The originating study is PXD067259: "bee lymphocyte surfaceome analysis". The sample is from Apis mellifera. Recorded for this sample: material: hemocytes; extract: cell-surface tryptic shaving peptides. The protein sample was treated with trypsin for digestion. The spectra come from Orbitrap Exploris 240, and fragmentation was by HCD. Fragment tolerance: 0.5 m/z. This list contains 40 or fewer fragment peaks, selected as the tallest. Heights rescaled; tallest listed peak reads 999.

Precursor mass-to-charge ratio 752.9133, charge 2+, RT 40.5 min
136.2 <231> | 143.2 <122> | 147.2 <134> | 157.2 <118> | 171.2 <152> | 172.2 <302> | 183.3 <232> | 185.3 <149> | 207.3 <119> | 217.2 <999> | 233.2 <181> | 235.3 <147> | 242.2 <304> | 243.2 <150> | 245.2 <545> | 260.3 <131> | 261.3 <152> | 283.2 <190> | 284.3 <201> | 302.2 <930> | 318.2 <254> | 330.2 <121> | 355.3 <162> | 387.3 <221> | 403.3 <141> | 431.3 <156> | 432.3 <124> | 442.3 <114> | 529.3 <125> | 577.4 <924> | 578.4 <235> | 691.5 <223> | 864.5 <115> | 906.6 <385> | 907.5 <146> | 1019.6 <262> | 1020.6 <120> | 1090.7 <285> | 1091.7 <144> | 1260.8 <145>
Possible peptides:
* MLGLALSQNPGYLK [high, 99%]
Calculated mass: 1503.8119 Da | Mass error: +0.1 ppm | Share of listed intensity explained: 66% | Cleavages seen: 9 of 13 | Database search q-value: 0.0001 | From protein: Prohibitin-2 (551944, A0A7M7RB08) | Species: Apis mellifera | Measured neutral mass: 1503.812 Da
Marked peaks: 217.2 is a2, 302.2 is b3, 577.4 is y5, 245.2 is b2, 906.6 is y8, 242.2 is y2-H2O, 1090.7 is y10, 1019.6 is y9, 578.4 is y5 M+1, 136.2 is immonium Y, 691.5 is y6, 387.3 is a4, 284.3 is b3-H2O, 907.5 is y8 M+1, 1260.8 is y12, 1091.7 is y10 M+1, 147.2 is y1, 260.3 is y2, 1020.6 is y9 M+1